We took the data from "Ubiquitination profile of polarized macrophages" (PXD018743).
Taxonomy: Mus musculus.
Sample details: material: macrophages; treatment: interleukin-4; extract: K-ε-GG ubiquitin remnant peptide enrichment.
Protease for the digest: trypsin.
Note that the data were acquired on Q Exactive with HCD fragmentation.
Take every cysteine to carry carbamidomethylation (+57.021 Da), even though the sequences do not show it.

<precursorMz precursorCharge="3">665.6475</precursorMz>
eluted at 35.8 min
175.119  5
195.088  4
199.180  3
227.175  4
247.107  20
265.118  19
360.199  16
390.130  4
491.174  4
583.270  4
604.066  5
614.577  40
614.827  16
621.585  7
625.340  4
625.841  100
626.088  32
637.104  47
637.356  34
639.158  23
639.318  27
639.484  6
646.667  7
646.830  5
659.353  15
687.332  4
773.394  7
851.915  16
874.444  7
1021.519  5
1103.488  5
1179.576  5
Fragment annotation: 175.119: y1 +R; 360.199: y3 +GQ; 659.353: y5 +GK[GG]; 773.394: y6 +N; 874.444: y7 +T; 1021.519: y8 +F; 1179.576: y10 +SA; 687.332: y12++ +GH; 851.915: y15++ +DTI; 390.130: b3-H2O; 491.174: b4-H2O; 1103.488: b10-H2O; 265.118: a2
Peptide: EYDTIGHSAFTNGK[GG]GQR
Certainty: near certain
Modified residues: a diglycine remnant of ubiquitin on K14; Molecular formula: C84H127N27O30; Theoretical neutral mass: 1993.9242 Da; Explained intensity: 22%; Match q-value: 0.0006; Protein match: DnaJ homolog subfamily B member 9 (Dnajb9, Q9QYI6); Position in protein: 85-101